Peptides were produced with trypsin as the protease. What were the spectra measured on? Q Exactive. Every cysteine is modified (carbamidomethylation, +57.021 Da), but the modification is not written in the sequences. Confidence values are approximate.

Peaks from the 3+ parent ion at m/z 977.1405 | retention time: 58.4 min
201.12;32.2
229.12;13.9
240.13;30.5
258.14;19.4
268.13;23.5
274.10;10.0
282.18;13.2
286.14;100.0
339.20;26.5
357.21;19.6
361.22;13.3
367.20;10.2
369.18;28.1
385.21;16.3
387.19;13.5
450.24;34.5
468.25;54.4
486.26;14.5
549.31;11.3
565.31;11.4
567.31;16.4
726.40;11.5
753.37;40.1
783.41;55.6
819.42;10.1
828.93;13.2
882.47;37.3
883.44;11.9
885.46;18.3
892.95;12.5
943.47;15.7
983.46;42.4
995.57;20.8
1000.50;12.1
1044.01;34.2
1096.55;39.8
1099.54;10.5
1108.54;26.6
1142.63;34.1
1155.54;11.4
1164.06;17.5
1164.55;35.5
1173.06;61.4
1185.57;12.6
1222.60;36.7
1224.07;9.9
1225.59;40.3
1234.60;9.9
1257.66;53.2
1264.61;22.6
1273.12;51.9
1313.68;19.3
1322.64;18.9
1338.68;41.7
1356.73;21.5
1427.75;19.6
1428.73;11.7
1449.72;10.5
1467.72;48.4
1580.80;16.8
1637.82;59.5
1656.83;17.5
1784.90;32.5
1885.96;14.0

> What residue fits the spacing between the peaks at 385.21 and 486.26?
The gap amounts to 101.05; the matching residue is threonine (T) at residue mass 101.05.

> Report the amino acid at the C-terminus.
Lysine [K].

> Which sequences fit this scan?
1. EGVVTVEESNTFGLELELTEGMRFDK	99%

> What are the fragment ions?
201.12: internal VT; 229.12: internal VE; 258.14: a3; 268.13: b3-H2O; 286.14: b3; 357.21: a4; 367.20: b4-H2O; 385.21: b4; 468.25: b5-H2O; 486.26: b5; 565.31: y4; 567.31: b6-H2O; 753.37: y6; 819.42: y14++; 892.95: y15++; 943.47: y16++; 983.46: y8; 1000.50: y17++; 1044.01: y18++; 1096.55: y9; 1099.54: y19-H2O++; 1108.54: y19++; 1164.06: y20-H2O++; 1164.55: y20-NH3++; 1173.06: y20++; 1222.60: y21++; 1225.59: y10; 1264.61: y22-NH3++; 1273.12: y22++; 1322.64: y23++; 1338.68: y11; 1449.72: y12-H2O; 1467.72: y12; 1580.80: y13; 1637.82: y14; 1784.90: y15; 1885.96: y16
Probably mixed in: LALGGDAVDFLVGHLDSVR, 2+, precursor 977.53. Ions: 361.22: y3; 783.41: y7; 995.57: y9; 1142.63: y10; 1257.66: y11; 1356.73: y12; 1656.83: y16